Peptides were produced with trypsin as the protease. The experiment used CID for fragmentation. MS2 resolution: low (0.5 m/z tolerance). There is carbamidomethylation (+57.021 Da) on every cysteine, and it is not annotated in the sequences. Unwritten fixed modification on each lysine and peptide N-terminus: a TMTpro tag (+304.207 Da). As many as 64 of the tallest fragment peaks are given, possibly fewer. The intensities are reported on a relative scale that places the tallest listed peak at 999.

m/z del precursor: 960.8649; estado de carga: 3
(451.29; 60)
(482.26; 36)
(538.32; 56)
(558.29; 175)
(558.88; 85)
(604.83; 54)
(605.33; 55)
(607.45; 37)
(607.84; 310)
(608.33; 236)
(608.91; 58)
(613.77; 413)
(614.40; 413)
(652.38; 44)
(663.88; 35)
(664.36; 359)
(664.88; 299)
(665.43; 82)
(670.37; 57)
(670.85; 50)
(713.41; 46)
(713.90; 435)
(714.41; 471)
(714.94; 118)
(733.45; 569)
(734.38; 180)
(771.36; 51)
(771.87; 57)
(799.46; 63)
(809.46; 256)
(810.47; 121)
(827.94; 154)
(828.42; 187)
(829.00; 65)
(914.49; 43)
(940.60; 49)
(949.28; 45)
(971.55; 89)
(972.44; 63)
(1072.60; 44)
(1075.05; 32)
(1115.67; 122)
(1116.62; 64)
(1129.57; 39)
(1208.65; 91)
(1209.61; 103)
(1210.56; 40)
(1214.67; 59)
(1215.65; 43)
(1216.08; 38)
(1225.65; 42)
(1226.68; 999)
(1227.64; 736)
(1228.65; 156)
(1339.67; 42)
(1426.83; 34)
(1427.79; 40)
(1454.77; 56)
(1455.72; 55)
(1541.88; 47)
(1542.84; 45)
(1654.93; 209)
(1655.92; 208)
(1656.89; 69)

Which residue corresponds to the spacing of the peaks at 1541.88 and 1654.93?
Spacing 113.05 -> leucine or isoleucine (L/I), residue mass 113.08.

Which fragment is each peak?
451.29 = y1 +K | 538.32 = y2 +S | 652.38 = y3 +N | 799.46 = y4 +F | 914.49 = y5 +D | 971.55 = y6 +G | 1072.60 = y7 +T | 1129.57 = y8 +G | 1226.68 = y9 +P | 613.77 = y9^2 | 1339.67 = y10 +I | 670.37 = y10^2 | 1454.77 = y11 +D | 733.45 = b4 | 1115.67 = b8 | 558.29 = b8^2 | 1214.67 = b9 +V | 607.84 = b9^2 | 664.36 = b10^2 +L | 1426.83 = b11 +V | 714.41 = b11^2 | 1541.88 = b12 +D | 1654.93 = b13 +I | 828.42 = b13^2 | 1208.65 = y9-H2O | 1209.61 = y9-NH3 | 734.38 = b4 13C | 972.44 = y6 13C | 1116.62 = b8 13C | 1210.56 = y9-NH3 13C | 1227.64 = y9 13C | 1455.72 = y11 13C | 1542.84 = b12 13C | 1655.92 = b13 13C

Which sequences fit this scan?
SDLIPEGVVLVDIPGTGDFNSK, high, 99%

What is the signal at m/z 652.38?
The ion observed at m/z 652.38 is y3. It represents the last 3 residues (NSK), charge 1+.